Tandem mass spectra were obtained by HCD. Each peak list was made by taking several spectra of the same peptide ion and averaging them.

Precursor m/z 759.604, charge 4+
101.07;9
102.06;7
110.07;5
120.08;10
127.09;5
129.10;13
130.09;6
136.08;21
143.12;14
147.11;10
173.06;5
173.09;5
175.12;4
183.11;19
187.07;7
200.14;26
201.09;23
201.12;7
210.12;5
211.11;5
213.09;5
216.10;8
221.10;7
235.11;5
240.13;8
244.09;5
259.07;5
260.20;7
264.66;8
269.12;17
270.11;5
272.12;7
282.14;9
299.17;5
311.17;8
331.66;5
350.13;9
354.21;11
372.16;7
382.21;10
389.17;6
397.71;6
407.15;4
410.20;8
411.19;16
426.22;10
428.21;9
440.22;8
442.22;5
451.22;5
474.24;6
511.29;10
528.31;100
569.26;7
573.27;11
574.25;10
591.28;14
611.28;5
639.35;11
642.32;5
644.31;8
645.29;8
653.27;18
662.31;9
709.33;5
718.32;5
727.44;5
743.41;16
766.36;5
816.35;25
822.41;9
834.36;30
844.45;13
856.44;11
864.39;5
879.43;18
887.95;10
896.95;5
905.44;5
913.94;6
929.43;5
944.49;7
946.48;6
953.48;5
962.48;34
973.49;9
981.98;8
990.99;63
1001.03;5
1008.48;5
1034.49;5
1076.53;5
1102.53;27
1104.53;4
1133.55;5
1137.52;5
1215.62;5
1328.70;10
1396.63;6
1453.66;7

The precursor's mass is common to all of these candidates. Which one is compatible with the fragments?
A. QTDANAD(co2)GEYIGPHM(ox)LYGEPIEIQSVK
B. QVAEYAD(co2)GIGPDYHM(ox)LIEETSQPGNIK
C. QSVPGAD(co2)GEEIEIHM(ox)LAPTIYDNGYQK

QVAEYAD(co2)GIGPDYHM(ox)LIEETSQPGNIK, listed as B.

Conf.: 90%
Not ruled out: QVAEYAD(co2)GIGP(ox)DYHMLIEETSQPGNIK - 5%
Peak annotations (top candidate): 528.31: y5 | 1102.53: y10 | 200.14: a2 | 201.09: int AE | 136.08: Imm-Y | 879.43: y15-H2O(2+) | 269.12: int PGN | 743.41: y7 | 411.19: b4-NH3 | 591.28: b5 | 844.45: y8 | 129.10: y1-H2O | 573.27: b5-H2O | 639.35: y6-NH3 | 147.11: y1 | 1328.70: y12 | 382.21: int PGNI | 574.25: b5-NH3 | 511.29: y5-NH3 | 282.14: b3-NH3 | 428.21: b4 | 101.07: a1 | 662.31: b6 | 973.49: y9 | 644.31: b6-H2O | 216.10: int SQ | 264.66: y5(2+) | 410.20: b4-H2O | 645.29: b6-NH3 | 260.20: y2 | 102.06: Imm-E | 130.09: y1-NH3 | 210.12: b2-H2O | 235.11: int YA | 211.11: b2-NH3 | 213.09: int PD | 110.07: Imm-H | 299.17: b3 | 270.11: int GPD | 173.09: int AE-CO | 1215.62: y11